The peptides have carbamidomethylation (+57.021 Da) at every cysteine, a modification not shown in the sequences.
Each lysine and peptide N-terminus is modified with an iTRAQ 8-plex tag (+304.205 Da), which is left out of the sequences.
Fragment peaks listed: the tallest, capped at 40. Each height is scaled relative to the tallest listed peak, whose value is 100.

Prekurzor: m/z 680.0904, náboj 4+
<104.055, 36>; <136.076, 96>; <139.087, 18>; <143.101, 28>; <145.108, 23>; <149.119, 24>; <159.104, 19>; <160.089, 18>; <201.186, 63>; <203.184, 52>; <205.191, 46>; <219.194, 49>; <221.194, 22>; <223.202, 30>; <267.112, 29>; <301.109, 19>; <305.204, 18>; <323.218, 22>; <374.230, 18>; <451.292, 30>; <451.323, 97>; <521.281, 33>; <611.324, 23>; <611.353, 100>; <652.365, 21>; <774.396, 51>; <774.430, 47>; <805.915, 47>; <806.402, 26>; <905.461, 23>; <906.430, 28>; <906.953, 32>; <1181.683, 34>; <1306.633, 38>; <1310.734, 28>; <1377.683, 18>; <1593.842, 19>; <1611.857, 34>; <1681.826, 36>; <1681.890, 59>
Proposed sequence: SENKNEGQDAMMYCK
Assignment confidence: 99%
Other contenders: -
Mass error: -2.3 ppm
Explained intensity: 43%
Cleavages seen: 9 of 14
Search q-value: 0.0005
Protein: Ig-like domain-containing protein (NPTN, A0ABI8A4P9)
Protein positions: 246-260
Protein's organism: Felis catus
Observed mass: 2716.332 Da
Residues the ladder does not order: S1-E2, N3-N5, G7-D9
Peaks accounted for:
m/z 451.323: y1
m/z 611.353: y2
m/z 774.430: y3
m/z 905.461: y4
m/z 521.281: b2
m/z 1181.683: b5
m/z 1310.734: b6
m/z 805.915: b9++
m/z 1681.890: b10
m/z 906.953: b11++
m/z 104.055: immonium M
m/z 136.076: immonium Y

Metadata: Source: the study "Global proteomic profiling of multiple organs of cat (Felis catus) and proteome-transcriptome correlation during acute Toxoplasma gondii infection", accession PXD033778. Organism of origin: Felis catus. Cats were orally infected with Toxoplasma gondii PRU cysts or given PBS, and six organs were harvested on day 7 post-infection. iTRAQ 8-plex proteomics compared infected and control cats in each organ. Experimental condition: time: 7 days post-infection. Digestion protease: trypsin. Source instrument: TripleTOF 5600.